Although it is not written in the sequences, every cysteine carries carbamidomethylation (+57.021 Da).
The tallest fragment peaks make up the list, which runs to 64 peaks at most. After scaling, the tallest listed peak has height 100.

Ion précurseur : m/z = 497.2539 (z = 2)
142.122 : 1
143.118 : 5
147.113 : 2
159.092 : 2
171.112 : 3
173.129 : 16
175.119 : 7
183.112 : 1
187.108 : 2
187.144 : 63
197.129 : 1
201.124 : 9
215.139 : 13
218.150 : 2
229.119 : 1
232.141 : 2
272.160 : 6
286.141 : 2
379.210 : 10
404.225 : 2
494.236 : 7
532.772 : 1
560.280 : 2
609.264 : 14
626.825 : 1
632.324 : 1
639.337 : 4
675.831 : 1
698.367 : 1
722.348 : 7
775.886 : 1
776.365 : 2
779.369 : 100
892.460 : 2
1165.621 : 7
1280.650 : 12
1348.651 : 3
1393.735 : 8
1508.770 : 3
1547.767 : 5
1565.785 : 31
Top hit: TLGLDDFGR [secure, 99%]
Monoisotopic mass: 992.4927 Da; Matched intensity: 69%; Backbone bonds with an ion: 8 of 8; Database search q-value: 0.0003; Observed mass: 992.493 Da; Order taken from the database: none
Fragment annotation: y7 779.369, a2 187.144, y5 609.264, b2 215.139, y3 379.210, int LD-28 201.124, y4 494.236, y1 175.119, y6 722.348, b3 272.160, int LG-28 143.118, int LG 171.112, y8 892.460, y2 232.141, int GLD 286.141, int LD 229.119, b2-18 197.129

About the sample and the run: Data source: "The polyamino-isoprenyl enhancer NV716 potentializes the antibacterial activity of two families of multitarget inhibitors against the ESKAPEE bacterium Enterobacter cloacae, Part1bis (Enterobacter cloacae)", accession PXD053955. Species of origin: Enterobacter cloacae. The sample: strain: ATCC 23355; material: cell lysate; extract: streptavidin enrichment of click-labelled proteins. Peptides were generated by digestion with trypsin. Spectra were acquired on Q Exactive Plus. The software merged each recognised isotope cluster into one peak at charge 1.